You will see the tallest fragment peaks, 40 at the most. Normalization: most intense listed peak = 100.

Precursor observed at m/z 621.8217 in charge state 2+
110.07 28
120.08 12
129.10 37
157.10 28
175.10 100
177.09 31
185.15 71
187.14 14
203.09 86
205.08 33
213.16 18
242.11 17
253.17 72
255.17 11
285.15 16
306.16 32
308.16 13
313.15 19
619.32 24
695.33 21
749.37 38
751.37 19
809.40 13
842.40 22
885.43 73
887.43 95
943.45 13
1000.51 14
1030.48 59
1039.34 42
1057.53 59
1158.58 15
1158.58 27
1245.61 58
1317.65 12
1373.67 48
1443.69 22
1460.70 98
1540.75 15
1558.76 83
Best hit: VLSTFTNEFGK
Est. probability: 0.90
Other contenders: nothing close
Monoisotopic mass: 1241.6292 Da
Error: -0.3 ppm
Cleavages seen: 4 of 10
Residues whose order the peaks leave open: V1-L2, T6-K11
Identified fragments:
  695.33 y6
  842.40 y7
  943.45 y8
  1030.48 y9
  213.16 b2
  129.10 y1-H2O
  120.08 Imm-F

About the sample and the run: Protease: trypsin.